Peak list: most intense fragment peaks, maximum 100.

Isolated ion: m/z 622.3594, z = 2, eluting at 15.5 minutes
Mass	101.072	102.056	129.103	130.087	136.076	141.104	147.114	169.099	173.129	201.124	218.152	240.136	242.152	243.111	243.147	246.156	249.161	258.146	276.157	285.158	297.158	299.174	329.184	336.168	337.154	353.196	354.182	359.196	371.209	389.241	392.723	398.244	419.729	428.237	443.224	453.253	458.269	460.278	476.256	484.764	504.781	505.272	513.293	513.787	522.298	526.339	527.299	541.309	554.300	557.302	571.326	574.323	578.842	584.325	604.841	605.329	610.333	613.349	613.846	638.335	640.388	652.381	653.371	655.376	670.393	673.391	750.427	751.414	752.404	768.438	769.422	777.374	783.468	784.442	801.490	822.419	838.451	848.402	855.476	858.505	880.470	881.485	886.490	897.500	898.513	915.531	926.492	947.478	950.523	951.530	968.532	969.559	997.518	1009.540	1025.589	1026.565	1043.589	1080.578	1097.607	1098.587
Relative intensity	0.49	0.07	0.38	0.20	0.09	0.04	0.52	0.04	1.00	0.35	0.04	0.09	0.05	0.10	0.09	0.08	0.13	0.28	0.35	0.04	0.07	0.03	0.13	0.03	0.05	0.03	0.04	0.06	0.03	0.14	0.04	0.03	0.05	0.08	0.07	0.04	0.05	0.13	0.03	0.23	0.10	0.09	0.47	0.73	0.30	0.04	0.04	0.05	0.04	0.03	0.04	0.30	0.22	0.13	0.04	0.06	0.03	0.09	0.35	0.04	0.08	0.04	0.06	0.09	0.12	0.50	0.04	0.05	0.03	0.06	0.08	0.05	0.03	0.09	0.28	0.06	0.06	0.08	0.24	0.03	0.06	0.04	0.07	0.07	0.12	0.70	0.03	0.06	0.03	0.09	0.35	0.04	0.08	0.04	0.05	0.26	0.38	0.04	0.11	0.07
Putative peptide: SLQNKVNALEK - very high
Modified residues: none | Calculated monoisotopic mass: 1242.6932 Da | Share of listed intensity explained: 75% | Backbone bonds with an ion: 10 of 10 | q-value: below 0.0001 | Residues whose order the peaks leave open: none
Fragment annotation: 101.072 (imm. Q) | 102.056 (imm. E) | 129.103 (y1-H2O+) | 130.087 (y1-NH3+) | 147.114 (y1+) | 173.129 (a2+) | 201.124 (b2+) | 242.152 (int(LQ)) | 243.111 (int(QN)) | 243.147 (int(NK)) | 258.146 (y2-H2O+) | 276.157 (y2+) | 285.158 (int(VNA)) | 299.174 (int(NAL)) | 329.184 (b3+) | 371.209 (int(QNK)) | 389.241 (y3+) | 392.723 (b7++) | 398.244 (int(VNAL)) | 419.729 (b8-NH3++) | 428.237 (b8++) | 443.224 (b4+) | 458.269 (y8++) | 460.278 (y4+) | 513.293 (y9-H2O++) | 513.787 (y9-NH3++) | 522.298 (y9++) | 554.300 (b5-NH3+) | 557.302 (y5-NH3+) | 571.326 (b5+) | 574.323 (y5+) | 578.842 (y10++) | 613.349 (precursor-H2O++) | 613.846 (precursor-NH3++) | 652.381 (b6-H2O+) | 653.371 (b6-NH3+) | 655.376 (y6-H2O+) | 670.393 (b6+) | 673.391 (y6+) | 784.442 (b7+) | 801.490 (y7+) | 838.451 (b8-NH3+) | 855.476 (b8+) | 915.531 (y8+) | 951.530 (b9-NH3+) | 1025.589 (y9-H2O+) | 1026.565 (y9-NH3+) | 1043.589 (y9+) | 1080.578 (b10-NH3+) | 1097.607 (b10+)

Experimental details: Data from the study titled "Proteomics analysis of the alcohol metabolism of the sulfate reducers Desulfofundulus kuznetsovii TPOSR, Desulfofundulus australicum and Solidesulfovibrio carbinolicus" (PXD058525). Sample details: material: cells; genotype: wild type; treatment: electron donor: methanol; dose: 20 mM; medium: sulfate basal medium with cobalt and vitamin B12; time: mid-exponential phase. The digesting enzyme was trypsin. The instrument was Orbitrap Exploris 480, and the fragmentation method was HCD.